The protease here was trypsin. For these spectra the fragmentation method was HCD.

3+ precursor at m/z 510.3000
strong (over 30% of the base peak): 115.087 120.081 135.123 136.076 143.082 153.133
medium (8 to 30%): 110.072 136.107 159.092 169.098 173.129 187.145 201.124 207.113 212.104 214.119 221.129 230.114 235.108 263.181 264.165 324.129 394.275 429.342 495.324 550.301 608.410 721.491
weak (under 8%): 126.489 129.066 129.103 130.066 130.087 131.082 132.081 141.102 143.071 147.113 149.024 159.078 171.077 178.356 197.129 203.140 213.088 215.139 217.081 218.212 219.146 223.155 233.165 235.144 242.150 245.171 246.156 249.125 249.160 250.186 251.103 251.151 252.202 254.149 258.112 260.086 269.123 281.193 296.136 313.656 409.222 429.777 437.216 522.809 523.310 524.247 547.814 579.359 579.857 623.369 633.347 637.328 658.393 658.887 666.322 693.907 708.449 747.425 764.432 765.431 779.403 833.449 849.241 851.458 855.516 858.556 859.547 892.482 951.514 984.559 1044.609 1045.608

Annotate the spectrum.
153.133 y1 | 281.193 y2 | 141.102 y2(2+) | 394.275 y3 | 495.324 y4 | 608.410 y5 | 721.491 y6 | 858.556 y7 | 429.777 y7(2+) | 1044.609 y9 | 522.809 y9(2+) | 579.359 y10(2+) | 658.393 y12(2+) | 693.907 y13(2+) | 143.082 b2 | 214.119 b3 | 135.123 y1-H2O | 136.107 y1-NH3 | 263.181 y2-H2O | 264.165 y2-NH3 | 115.087 a2 | 131.082 internal AS-CO | 159.078 internal AS | 173.129 internal SL-CO | 187.145 internal LT-CO | 197.129 internal LT-H2O | 201.124 internal SL | 212.104 internal AAS-H2O | 215.139 internal LT | 223.155 internal HI-CO | 230.114 internal AAS | 242.150 internal LQ | 251.151 internal HI | 324.129 internal GEH | 437.216 internal LGEH | 110.072 imm. H | 523.310 y9(2+)+i | 579.857 y10(2+)+i | 1045.608 y9+i

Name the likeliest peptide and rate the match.
AAAASLGEHILTLQK(+6)
Conf.: 0.99